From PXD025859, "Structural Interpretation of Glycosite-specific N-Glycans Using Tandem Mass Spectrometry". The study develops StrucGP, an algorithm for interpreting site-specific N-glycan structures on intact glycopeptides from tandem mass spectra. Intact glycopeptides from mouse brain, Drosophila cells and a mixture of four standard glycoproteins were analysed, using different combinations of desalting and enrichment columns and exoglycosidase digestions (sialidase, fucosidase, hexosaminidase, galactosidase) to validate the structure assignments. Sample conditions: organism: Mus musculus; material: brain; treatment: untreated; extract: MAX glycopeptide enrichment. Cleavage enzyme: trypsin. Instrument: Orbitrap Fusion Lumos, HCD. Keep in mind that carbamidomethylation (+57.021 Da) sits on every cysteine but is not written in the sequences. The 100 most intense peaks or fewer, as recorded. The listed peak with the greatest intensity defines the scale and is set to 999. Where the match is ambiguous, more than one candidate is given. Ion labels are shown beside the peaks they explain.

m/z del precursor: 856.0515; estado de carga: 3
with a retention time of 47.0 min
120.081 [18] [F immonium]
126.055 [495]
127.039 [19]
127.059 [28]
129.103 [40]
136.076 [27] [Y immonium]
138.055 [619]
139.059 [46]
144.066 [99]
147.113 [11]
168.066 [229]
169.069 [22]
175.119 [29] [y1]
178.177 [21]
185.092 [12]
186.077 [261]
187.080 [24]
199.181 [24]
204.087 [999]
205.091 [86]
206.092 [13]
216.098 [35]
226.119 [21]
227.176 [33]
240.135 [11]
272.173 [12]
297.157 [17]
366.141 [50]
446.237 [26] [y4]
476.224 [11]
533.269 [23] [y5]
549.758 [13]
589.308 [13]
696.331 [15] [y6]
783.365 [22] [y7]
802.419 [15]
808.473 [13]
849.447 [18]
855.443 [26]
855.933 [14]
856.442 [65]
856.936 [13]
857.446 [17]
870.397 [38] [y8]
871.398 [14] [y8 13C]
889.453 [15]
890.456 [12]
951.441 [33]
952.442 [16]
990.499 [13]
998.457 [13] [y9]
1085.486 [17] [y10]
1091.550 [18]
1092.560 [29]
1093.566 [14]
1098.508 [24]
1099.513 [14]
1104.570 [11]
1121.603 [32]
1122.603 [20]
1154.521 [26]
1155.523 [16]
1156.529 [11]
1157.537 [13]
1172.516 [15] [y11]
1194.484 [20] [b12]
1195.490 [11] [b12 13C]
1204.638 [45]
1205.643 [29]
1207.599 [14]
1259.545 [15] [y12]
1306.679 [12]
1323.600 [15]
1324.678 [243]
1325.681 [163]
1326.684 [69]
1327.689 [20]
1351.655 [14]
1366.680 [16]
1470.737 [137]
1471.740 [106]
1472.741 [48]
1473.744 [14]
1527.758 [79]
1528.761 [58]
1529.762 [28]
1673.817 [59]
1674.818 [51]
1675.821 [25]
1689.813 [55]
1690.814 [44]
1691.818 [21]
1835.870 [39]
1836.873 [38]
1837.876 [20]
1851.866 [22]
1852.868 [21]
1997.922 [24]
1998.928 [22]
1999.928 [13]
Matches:
  SNMHFTSSSTGGLSSSQSSYSPSSR	0.90
Formula: C103H160N32O43S; Theoretical neutral mass: 2565.1038 Da; Mass error: +11.3 ppm; Share of listed intensity explained: 5%; Backbone bonds with an ion: 11 of 24; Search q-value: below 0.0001; Protein: E3 ubiquitin-protein ligase KCMF1 (Kcmf1, Q80UY2); Organism: Mus musculus; Order not fixed by the main ion series: S1-G12, P22-S24